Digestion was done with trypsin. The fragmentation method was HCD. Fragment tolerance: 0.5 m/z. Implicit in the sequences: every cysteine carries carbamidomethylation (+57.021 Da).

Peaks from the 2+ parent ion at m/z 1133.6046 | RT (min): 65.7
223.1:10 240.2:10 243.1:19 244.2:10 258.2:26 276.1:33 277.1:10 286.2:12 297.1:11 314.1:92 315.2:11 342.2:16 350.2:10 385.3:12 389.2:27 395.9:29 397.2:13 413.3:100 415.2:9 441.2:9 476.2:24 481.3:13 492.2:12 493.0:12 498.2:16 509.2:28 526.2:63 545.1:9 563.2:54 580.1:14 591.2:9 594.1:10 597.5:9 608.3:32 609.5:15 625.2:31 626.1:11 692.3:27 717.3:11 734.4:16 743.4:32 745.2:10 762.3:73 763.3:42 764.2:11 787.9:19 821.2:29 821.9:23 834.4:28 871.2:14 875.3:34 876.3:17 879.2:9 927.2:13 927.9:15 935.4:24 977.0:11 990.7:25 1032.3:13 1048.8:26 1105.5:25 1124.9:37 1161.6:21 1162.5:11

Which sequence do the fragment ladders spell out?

With a charge of 2+, the precursor at m/z 1133.6046 amounts to 2265.195 Da as a neutral molecule.

In the y series, reading runs from the C-terminus and begins at water plus a proton (19.018):
y2 276.1: +257.1 = a gap that may be A + W, or C(+57.02) + P, or E + K/Q, or R + T (this step gives no order)
y3 389.2: +113.1 = L/I
y4 476.2: +87.0 = S
y5 563.2: +87.0 = S
y6 692.3: +129.1 = E
y8 834.4: +142.1 = possibly A + A
y9 935.4: +101.0 = T
y11 1161.6: +226.2 = a gap that may be E + P, or L/I + L/I (this step gives no order)
The last y ion falls 1104.6 short of MH+, which corresponds to a gap of unknown composition

b series, read from the N-terminus, beginning at a proton (1.007):
b 314.1: +313.1 = a gap of unknown composition
b 413.3: +99.2 = V
b 526.2: +112.9 = L/I
b 625.2: +99.0 = V
b 762.3: +137.1 = H
b 875.3: +113.0 = L/I
b 1105.5: +230.2 = a gap that may be D + D, or E + T, or M + V (this step gives no order)

Putting the steps together: {313.1}VLVHL{230.2}{226.2}T{142.1}ESSL{257.1}. This is not a full sequence. Each L may be isoleucine.

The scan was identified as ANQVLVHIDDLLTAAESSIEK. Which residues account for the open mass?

313.1: ANQ, 313.139 by calculation
230.2: DD, 230.054 by calculation
226.2: LL, 226.168 by calculation
142.1: AA, 142.074 by calculation
257.1: EK, 257.138 by calculation
Calculated mass 2265.185 Da; observed 2265.195 Da.

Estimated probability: 0.99
Peak labels:
- 413.3: b4
- 314.1: b3
- 762.3: b7
- 526.2: b5
- 563.2: y5
- 1124.9: p-H2O^2+
- 875.3: b8
- 276.1: y2
- 608.3: b6-NH3
- 625.2: b6
- 509.2: b5-NH3
- 834.4: y8
- 692.3: y6
- 389.2: y3
- 1105.5: b10
- 476.2: y4
- 935.4: y9
- 1161.6: y11
- 876.3: b8 13C
- 498.2: a5
- 734.4: a7
- 286.2: a3
- 1162.5: y11 13C
- 297.1: b3-NH3
- 977.0: y18^2+
- 626.1: b6 13C